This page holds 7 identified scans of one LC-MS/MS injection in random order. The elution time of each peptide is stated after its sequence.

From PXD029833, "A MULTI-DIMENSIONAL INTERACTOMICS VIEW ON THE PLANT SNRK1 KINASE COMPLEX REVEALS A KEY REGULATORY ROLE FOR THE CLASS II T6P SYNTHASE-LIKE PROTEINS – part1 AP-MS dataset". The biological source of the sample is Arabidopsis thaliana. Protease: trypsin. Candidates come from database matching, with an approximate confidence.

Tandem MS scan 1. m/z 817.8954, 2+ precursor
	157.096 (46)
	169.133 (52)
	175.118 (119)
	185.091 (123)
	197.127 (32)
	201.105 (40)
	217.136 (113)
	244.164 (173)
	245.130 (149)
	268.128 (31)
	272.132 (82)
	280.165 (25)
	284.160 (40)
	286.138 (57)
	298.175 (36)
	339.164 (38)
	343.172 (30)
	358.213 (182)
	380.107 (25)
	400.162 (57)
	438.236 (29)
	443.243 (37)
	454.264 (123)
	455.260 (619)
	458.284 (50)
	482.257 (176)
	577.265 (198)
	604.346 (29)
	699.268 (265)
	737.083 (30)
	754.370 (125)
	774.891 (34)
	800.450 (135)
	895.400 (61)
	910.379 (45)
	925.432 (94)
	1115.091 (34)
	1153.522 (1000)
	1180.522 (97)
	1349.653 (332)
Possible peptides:
* SPTPVPMGNPSDPNPK (99%)
Peak identities: 157.10 = a2 | 169.13 = PV-CO internal | 185.09 = b2 | 197.13 = PV internal | 244.16 = y2 | 268.13 = b3-H2O | 280.17 = TPV-H2O internal | 286.14 = b3 | 298.18 = TPV internal | 400.16 = PMGN internal | 438.24 = y4-NH3 | 454.26 = a5 | 455.26 = y4 | 482.26 = b5 | 577.27 = y11++ | 754.37 = y7 | 925.43 = y9 | 1153.52 = y11 | 1180.52 = b12 | 1349.65 = y13
Elution time: 35.8 minutes

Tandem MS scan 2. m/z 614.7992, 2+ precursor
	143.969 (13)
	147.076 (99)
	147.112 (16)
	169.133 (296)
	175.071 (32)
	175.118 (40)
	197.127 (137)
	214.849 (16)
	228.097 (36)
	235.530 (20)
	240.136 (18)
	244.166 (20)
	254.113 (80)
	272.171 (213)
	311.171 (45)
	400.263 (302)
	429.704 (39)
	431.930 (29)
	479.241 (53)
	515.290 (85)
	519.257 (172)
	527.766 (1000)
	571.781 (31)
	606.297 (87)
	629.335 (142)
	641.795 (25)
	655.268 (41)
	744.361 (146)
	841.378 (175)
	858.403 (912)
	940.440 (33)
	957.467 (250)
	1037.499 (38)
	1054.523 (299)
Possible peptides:
* SSPVNDNDKPR (99%)
Peak identities: 147.08 = a2 | 169.13 = PV-CO internal | 175.07 = b2 | 175.12 = y1 | 197.13 = PV internal | 254.11 = b3-H2O | 272.17 = y2 | 311.17 = PVN internal | 400.26 = y3 | 429.70 = y7++ | 479.24 = y8++ | 515.29 = y4 | 519.26 = y9-NH3++ | 527.77 = y9++ | 629.34 = y5 | 655.27 = PVNDND internal | 744.36 = y6 | 841.38 = y7-NH3 | 858.40 = y7 | 940.44 = y8-NH3 | 957.47 = y8 | 1037.50 = y9-NH3 | 1054.52 = y9
Elution time: 26.7 minutes

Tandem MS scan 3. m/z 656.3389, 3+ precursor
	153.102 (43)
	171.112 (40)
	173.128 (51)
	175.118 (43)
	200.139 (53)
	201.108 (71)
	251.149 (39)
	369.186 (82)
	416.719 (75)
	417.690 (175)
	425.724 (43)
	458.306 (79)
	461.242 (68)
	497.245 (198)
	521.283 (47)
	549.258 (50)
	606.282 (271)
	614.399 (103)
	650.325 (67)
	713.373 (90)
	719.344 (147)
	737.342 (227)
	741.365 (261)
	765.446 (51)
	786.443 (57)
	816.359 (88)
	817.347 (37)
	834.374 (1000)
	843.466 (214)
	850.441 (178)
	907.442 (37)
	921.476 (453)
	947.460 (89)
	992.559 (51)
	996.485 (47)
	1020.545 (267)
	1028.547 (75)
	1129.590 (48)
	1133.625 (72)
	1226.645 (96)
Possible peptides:
* LHGNVESIAVLPMGGGNSSK (99%)
Peak identities: 171.11 = AV internal | 251.15 = b2 | 369.19 = b7++ | 416.72 = b8-H2O++ | 417.69 = y9++ | 425.72 = b8++ | 461.24 = b9++ | 521.28 = b5 | 549.26 = y6 | 606.28 = y7 | 650.33 = b6 | 719.34 = b7-H2O | 816.36 = y9-H2O | 817.35 = y9-NH3 | 834.37 = y9 | 850.44 = b8 | 921.48 = b9 | 947.46 = y10 | 1020.55 = b10 | 1133.63 = b11
Elution time: 40.5 minutes

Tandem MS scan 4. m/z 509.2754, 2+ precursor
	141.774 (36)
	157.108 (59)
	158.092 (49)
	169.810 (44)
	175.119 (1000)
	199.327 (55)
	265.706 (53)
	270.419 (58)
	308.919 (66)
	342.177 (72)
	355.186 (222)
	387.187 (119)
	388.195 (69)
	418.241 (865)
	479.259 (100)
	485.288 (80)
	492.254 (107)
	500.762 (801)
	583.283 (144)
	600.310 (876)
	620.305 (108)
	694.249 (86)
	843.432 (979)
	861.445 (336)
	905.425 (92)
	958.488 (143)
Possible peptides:
* RGALSDKDR (99%)
Peak identities: 157.11 = y1-H2O | 158.09 = y1-NH3 | 175.12 = y1 | 387.19 = ALSD internal | 418.24 = y3 | 485.29 = b5 | 500.76 = p-NH3++ | 583.28 = b6-NH3 | 600.31 = b6 | 620.31 = y5 | 843.43 = b8 | 861.45 = y8
Elution time: 25.7 minutes

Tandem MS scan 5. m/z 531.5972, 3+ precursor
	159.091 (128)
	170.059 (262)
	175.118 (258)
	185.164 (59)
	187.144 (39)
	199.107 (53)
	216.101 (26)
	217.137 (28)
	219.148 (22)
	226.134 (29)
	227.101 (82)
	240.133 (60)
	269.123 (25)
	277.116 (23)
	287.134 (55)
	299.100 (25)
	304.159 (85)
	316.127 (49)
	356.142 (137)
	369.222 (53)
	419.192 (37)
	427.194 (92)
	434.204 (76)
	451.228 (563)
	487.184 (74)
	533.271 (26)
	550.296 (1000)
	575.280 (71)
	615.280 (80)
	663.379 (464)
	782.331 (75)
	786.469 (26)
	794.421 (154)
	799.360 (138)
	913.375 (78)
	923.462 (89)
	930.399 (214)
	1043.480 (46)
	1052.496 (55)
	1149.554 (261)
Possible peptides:
* WEKPEEMIVFER (99%)
Peak identities: 159.09 = imm(W) | 175.12 = y1 | 199.11 = PE-CO internal | 227.10 = PE internal | 277.12 = FE internal | 287.13 = y2-NH3 | 304.16 = y2 | 316.13 = b2 | 356.14 = PEE internal | 427.19 = b3-NH3 | 434.20 = y3-NH3 | 451.23 = y3 | 487.18 = PEEM internal | 533.27 = y4-NH3 | 550.30 = y4 | 575.28 = y9++ | 663.38 = y5 | 782.33 = b6-NH3 | 794.42 = y6 | 799.36 = b6 | 913.38 = b7-NH3 | 923.46 = y7 | 930.40 = b7 | 1043.48 = b8 | 1052.50 = y8 | 1149.55 = y9
Elution time: 41.5 minutes

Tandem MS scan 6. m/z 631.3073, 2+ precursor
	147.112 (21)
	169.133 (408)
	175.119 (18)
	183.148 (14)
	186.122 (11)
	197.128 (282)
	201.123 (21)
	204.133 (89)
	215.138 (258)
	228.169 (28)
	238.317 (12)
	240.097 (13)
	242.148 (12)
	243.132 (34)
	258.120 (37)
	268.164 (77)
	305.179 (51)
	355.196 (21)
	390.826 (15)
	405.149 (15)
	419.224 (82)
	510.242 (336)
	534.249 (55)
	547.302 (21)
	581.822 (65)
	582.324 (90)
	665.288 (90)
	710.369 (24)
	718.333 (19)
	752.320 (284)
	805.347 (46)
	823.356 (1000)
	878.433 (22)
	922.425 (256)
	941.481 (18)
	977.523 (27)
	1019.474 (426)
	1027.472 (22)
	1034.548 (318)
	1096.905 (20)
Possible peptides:
* EIPVASMDNTGK (99%)
Peak identities: 147.11 = y1 | 169.13 = PV-CO internal | 186.12 = y2-H2O | 197.13 = PV internal | 204.13 = y2 | 215.14 = a2 | 243.13 = b2 | 268.16 = PVA internal | 305.18 = y3 | 355.20 = PVAS internal | 419.22 = y4 | 510.24 = y10++ | 534.25 = y5 | 665.29 = y6 | 752.32 = y7 | 805.35 = y8-H2O | 823.36 = y8 | 922.43 = y9 | 1019.47 = y10
Elution time: 36.2 minutes

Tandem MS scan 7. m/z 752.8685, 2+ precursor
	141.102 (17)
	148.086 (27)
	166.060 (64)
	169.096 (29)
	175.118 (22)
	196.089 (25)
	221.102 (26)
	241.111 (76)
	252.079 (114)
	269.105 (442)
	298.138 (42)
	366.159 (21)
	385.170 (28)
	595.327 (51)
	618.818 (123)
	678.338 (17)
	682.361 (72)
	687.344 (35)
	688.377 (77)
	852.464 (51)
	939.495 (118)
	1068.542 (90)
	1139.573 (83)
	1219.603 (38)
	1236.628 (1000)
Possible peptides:
* MHPAESVASPVSHR (99%)
Peak identities: 141.10 = PA-CO internal | 169.10 = PA internal | 175.12 = y1 | 241.11 = a2 | 269.11 = b2 | 298.14 = PAE internal | 366.16 = b3 | 385.17 = PAES internal | 595.33 = y5 | 618.82 = y12++ | 678.34 = y13-H2O++ | 682.36 = y6 | 687.34 = y13++ | 852.46 = y8 | 939.50 = y9 | 1068.54 = y10 | 1139.57 = y11 | 1219.60 = y12-NH3 | 1236.63 = y12
Elution time: 30.3 minutes